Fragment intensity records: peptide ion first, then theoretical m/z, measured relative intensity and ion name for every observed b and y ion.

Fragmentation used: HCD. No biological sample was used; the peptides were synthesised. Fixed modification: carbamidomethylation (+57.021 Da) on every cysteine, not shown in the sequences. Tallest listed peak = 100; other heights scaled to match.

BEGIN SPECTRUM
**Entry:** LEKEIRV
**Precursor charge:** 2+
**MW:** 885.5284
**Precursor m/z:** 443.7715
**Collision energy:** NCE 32
| m/z | Intensität | Zuordnung |
| ----- | ----- | ----- |
| 118.086 | 10.0 | y1 |
| 243.134 | 18.0 | b2 |
| 274.187 | 7.0 | y2 |
| 322.708 | 29.0 | y5++ |
| 371.229 | 3.0 | b3 |
| 385.232 | 5.0 | b6++ |
| 387.229 | 5.0 | y6++ |
| 387.271 | 37.0 | y3 |
| 500.271 | 4.0 | b4 |
| 516.314 | 57.0 | y4 |
| 644.409 | 100.0 | y5 |
| 773.452 | 52.0 | y6 |
END SPECTRUM

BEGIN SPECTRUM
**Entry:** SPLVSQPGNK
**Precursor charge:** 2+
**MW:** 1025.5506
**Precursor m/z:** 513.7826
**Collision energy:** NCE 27
| m/z | Intensität | Zuordnung |
| ----- | ----- | ----- |
| 147.113 | 3.0 | y1 |
| 185.092 | 32.0 | b2 |
| 261.156 | 1.0 | y2 |
| 298.176 | 56.0 | b3 |
| 397.245 | 25.0 | b4 |
| 415.230 | 53.0 | y4 |
| 421.740 | 3.0 | y8++ |
| 470.267 | 56.0 | y9++ |
| 484.277 | 4.0 | b5 |
| 543.289 | 6.0 | y5 |
| 612.335 | 6.0 | b6 |
| 630.321 | 100.0 | y6 |
| 729.389 | 70.0 | y7 |
| 842.473 | 49.0 | y8 |
| 939.526 | 1.0 | y9 |
END SPECTRUM

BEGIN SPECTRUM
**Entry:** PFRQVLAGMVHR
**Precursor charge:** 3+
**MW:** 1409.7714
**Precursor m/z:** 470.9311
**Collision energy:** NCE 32
| m/z | Intensität | Zuordnung |
| ----- | ----- | ----- |
| 156.593 | 3.0 | y2++ |
| 175.119 | 55.0 | y1 |
| 206.127 | 8.0 | y3++ |
| 245.128 | 2.0 | b2 |
| 265.148 | 21.0 | b4++ |
| 271.647 | 5.0 | y4++ |
| 300.158 | 19.0 | y5++ |
| 312.178 | 26.0 | y2 |
| 314.682 | 54.0 | b5++ |
| 335.676 | 8.0 | y6++ |
| 371.224 | 15.0 | b6++ |
| 392.218 | 2.0 | y7++ |
| 401.230 | 12.0 | b3 |
| 406.742 | 3.0 | b7++ |
| 411.246 | 34.0 | y3 |
| 435.253 | 2.0 | b8++ |
| 529.288 | 27.0 | b4 |
| 542.287 | 18.0 | y4 |
| 550.308 | 19.0 | b10++ |
| 583.832 | 13.0 | y10++ |
| 599.308 | 79.0 | y5 |
| 628.357 | 54.0 | b5 |
| 657.367 | 43.0 | y11++ |
| 670.345 | 100.0 | y6 |
| 741.441 | 17.0 | b6 |
| 783.429 | 16.0 | y7 |
| 812.478 | 6.0 | b7 |
| 869.499 | 13.0 | b8 |
| 1000.540 | 5.0 | b9 |
| 1099.608 | 3.0 | b10 |
END SPECTRUM

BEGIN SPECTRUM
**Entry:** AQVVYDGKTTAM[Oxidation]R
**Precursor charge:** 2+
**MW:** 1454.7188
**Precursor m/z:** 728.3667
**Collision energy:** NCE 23
| m/z | Intensität | Zuordnung |
| ----- | ----- | ----- |
| 175.119 | 8.0 | y1 |
| 200.103 | 81.0 | b2 |
| 299.171 | 100.0 | b3 |
| 322.154 | 3.0 | y2 |
| 390.705 | 1.0 | y7++ |
| 393.191 | 5.0 | y3 |
| 398.240 | 43.0 | b4 |
| 448.219 | 2.0 | y8++ |
| 494.239 | 7.0 | y4 |
| 529.750 | 16.0 | y9++ |
| 561.303 | 11.0 | b5 |
| 579.285 | 53.0 | y10++ |
| 595.287 | 19.0 | y5 |
| 628.819 | 66.0 | y11++ |
| 676.330 | 13.0 | b6 |
| 692.848 | 11.0 | y12++ |
| 723.382 | 7.0 | y6 |
| 733.352 | 2.0 | b7 |
| 780.403 | 38.0 | y7 |
| 861.446 | 4.0 | b8 |
| 895.430 | 33.0 | y8 |
| 962.494 | 3.0 | b9 |
| 1058.494 | 55.0 | y9 |
| 1157.562 | 25.0 | y10 |
| 1256.630 | 14.0 | y11 |
| 1281.614 | 2.0 | b12 |
END SPECTRUM

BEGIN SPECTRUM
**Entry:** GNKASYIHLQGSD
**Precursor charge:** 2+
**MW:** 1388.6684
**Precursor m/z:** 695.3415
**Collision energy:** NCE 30
| m/z | Intensität | Zuordnung |
| ----- | ----- | ----- |
| 134.045 | 6.0 | y1 |
| 172.072 | 14.0 | b2 |
| 221.077 | 13.0 | y2 |
| 278.098 | 8.0 | y3 |
| 300.167 | 20.0 | b3 |
| 371.204 | 74.0 | b4 |
| 406.157 | 34.0 | y4 |
| 436.225 | 38.0 | b8++ |
| 458.236 | 15.0 | b5 |
| 492.767 | 16.0 | b9++ |
| 519.241 | 27.0 | y5 |
| 556.796 | 44.0 | b10++ |
| 585.307 | 20.0 | b11++ |
| 609.809 | 39.0 | y11++ |
| 621.299 | 18.0 | b6 |
| 628.823 | 19.0 | b12++ |
| 656.300 | 100.0 | y6 |
| 734.383 | 28.0 | b7 |
| 769.384 | 30.0 | y7 |
| 871.442 | 34.0 | b8 |
| 932.447 | 25.0 | y8 |
| 984.526 | 30.0 | b9 |
| 1019.479 | 79.0 | y9 |
| 1090.516 | 83.0 | y10 |
| 1112.585 | 11.0 | b10 |
| 1218.611 | 13.0 | y11 |
END SPECTRUM

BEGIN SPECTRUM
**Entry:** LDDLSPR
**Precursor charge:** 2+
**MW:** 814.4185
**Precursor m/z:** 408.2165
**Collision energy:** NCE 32
| m/z | Intensität | Zuordnung |
| ----- | ----- | ----- |
| 175.119 | 43.0 | y1 |
| 229.118 | 22.0 | b2 |
| 272.172 | 18.0 | y2 |
| 344.145 | 17.0 | b3 |
| 359.204 | 36.0 | y3 |
| 472.288 | 81.0 | y4 |
| 587.315 | 98.0 | y5 |
| 702.342 | 100.0 | y6 |
END SPECTRUM